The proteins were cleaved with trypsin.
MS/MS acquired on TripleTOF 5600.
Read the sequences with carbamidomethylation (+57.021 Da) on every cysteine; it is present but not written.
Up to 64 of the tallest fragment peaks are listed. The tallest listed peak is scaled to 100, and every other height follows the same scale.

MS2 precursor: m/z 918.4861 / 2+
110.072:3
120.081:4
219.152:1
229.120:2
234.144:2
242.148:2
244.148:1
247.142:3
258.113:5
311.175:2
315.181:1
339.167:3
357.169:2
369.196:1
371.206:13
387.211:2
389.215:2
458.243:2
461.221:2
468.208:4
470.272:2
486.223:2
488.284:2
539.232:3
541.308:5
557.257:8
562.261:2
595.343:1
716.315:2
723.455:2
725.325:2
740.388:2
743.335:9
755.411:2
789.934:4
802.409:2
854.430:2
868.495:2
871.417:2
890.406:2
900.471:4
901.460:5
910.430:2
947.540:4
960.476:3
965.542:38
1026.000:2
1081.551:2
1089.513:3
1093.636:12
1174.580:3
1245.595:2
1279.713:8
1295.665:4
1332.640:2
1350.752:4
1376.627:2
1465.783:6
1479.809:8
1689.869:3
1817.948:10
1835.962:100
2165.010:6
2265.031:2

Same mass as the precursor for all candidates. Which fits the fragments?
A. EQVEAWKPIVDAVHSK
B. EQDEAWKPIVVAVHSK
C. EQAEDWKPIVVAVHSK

Best fit: A
b and y ions matched: 22 for A, 9 for B and 9 for C.

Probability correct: 99%
Matched peaks: y2 = 234.144 | y3 = 371.206 | y4 = 470.272 | y5 = 541.308 | y7 = 755.411 | y8 = 868.495 | y9 = 965.542 | y10 = 1093.636 | y11 = 1279.713 | y12 = 1350.752 | y13 = 1479.809 | y13++ = 740.388 | y14++ = 789.934 | b2 = 258.113 | b4 = 486.223 | b5 = 557.257 | b6 = 743.335 | b7 = 871.417 | b9 = 1081.551 | b11 = 1295.665 | b13 = 1465.783 | b15 = 1689.869 | y9-H2O = 947.540 | b3-H2O = 339.167 | b4-H2O = 468.208 | b6-H2O = 725.325 | parent = 1835.962 | internal VE = 229.120 | internal WK = 315.181 | internal PIVDAV = 595.343 | imm. H = 110.072